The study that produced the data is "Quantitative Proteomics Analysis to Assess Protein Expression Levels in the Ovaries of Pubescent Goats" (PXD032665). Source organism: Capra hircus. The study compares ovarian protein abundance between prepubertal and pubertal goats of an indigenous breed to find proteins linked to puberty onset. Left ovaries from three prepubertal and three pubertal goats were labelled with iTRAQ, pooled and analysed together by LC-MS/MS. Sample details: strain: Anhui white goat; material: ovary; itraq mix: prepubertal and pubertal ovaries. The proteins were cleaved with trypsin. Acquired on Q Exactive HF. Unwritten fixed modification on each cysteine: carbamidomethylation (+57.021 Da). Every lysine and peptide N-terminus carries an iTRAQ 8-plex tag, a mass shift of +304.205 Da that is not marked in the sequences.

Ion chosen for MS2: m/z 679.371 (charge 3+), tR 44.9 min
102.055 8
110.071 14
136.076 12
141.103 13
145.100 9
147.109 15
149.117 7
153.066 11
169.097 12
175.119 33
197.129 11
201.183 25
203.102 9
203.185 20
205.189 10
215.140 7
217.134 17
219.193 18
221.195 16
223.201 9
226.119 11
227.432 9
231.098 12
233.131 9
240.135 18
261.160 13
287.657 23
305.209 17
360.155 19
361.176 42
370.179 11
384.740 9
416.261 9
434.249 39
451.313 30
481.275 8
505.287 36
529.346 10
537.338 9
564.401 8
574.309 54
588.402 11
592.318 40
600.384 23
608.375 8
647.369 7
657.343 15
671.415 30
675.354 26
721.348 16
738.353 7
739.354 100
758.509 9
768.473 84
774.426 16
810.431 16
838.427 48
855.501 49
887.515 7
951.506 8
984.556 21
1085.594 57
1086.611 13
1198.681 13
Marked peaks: imm(E) (102.055), int(PA-CO) (141.103), int(PA) (169.097), y1 (175.119), int(IT-H2O) (197.129), int(TE-CO) (203.102), int(IT) (215.140), int(TE) (231.098), int(PAA) (240.135), y7++ (384.740), y3 (416.261), b1 (434.249), int(PAALQ) (481.275), b2 (505.287), y4 (529.346), b3-H2O (574.309), b3 (592.318), y5 (600.384), y6 (671.415), b4-H2O (721.348), b4 (739.354), y7 (768.473), b5-CH4SO (774.426), a5 (810.431), b5 (838.427), y8 (855.501), b6-CH4SO (887.515), b6 (951.506), y9 (984.556), y10 (1085.594), y11 (1198.681)
Candidates, best first: {"EASM[Oxidation]VITESPAALQLR": "99%"}
Modifications: oxidation on M4
Calculated monoisotopic mass: 2035.0926 Da
Backbone bonds with an ion: 14 of 15
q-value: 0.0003
Observed mass: 2035.091 Da
Order not fixed by the main ion series: Q14-L15